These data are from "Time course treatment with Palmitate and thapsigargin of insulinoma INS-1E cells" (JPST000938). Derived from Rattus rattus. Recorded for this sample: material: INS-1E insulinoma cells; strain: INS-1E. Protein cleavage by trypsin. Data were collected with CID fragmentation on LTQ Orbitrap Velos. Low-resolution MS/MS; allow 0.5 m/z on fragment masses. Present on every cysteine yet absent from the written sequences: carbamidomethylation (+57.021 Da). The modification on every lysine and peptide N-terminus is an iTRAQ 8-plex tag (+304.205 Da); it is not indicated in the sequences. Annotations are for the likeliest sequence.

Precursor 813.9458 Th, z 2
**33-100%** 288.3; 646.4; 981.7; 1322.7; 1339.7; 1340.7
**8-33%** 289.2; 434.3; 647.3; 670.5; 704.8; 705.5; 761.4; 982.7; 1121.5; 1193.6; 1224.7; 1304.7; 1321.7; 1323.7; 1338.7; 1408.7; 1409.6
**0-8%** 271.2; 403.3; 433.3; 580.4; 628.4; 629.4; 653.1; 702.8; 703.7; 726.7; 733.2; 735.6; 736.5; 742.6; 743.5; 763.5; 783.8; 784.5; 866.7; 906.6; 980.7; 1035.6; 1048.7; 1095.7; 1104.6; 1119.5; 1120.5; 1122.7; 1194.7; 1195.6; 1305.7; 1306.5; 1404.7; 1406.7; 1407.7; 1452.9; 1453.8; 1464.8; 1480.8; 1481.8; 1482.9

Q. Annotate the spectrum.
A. 271.2 [y2-NH3], 288.3 [y2], 403.3 [y3], 434.3 [b1], 628.4 [y5-H2O], 629.4 [y5-NH3], 646.4 [y5], 647.3 [y5 isotope], 670.5 [b6(2+)], 761.4 [y6], 866.7 [b2], 981.7 [b3], 982.7 [b3 isotope], 1095.7 [b4], 1193.6 [y7], 1194.7 [y7 isotope], 1224.7 [b5], 1321.7 [b6-H2O], 1322.7 [b6-NH3], 1323.7 [b6-NH3 isotope], 1339.7 [b6], 1340.7 [b6 isotope], 1452.9 [b7]

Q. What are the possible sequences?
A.
#1 EKDNEDLR (prob. 99%)

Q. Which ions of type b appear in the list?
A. b1, b2, b3, b4, b5, b6 and b7.

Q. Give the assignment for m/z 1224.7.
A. The peak at m/z 1224.7 is b5: the first 5 residues (EKDNE), charge 1+.